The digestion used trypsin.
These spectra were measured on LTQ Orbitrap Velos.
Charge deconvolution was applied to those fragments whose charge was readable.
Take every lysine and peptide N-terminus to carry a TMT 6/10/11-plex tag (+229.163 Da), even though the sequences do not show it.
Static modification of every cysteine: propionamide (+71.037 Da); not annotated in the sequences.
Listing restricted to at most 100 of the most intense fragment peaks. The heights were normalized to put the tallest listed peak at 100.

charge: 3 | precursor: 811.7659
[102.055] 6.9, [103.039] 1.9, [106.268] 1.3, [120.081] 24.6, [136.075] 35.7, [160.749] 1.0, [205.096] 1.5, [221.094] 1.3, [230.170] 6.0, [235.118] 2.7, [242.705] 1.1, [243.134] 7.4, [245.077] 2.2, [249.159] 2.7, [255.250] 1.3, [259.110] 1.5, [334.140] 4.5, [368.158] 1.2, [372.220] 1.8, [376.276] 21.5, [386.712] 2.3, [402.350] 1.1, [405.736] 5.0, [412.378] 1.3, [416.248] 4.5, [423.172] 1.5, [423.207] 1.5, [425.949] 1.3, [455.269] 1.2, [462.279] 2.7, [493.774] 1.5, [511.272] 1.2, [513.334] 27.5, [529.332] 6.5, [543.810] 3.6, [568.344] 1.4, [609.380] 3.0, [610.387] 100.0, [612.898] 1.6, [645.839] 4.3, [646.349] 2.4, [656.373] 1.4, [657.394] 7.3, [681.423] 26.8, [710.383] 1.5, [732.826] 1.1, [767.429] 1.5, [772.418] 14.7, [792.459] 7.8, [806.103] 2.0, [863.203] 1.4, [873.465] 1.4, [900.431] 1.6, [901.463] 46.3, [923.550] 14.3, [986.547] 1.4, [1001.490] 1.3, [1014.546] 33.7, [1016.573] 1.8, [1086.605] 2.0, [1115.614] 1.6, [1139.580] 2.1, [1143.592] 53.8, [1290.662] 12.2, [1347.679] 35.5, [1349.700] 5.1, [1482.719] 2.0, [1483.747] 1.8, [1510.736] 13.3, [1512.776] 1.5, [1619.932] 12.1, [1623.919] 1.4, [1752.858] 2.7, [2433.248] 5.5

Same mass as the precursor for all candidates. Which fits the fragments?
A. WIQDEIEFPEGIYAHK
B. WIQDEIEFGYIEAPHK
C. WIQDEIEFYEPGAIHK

B, sequence WIQDEIEFGYIEAPHK. The matched b and y ions number 11 for A, 21 for B and 11 for C.

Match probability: 99%
Interpreted peaks: imm(E) (102.055) | imm(F) (120.081) | imm(Y) (136.075) | internal-FG (205.096) | internal-GY (221.094) | cleaved tag (230.170) | internal-PH (235.118) | internal-EI (243.134) | internal-DE (245.077) | internal-EFG (334.140) | internal-FGY (368.158) | y(1) (376.276) | y(5)^2 (405.736) | b(1) (416.248) | y(6)^2 (462.279) | y(2) (513.334) | b(2) (529.332) | y(7)^2 (543.810) | y(3) (610.387) | b(3) (657.394) | y(4) (681.423) | y(10)^2 (710.383) | b(4) (772.418) | y(5)-H2O (792.459) | a(5) (873.465) | b(5) (901.463) | y(6) (923.550) | a(6) (986.547) | b(6) (1014.546) | y(7) (1086.605) | b(7) (1143.592) | b(8) (1290.662) | b(9) (1347.679) | b(10) (1510.736) | b(12) (1752.858)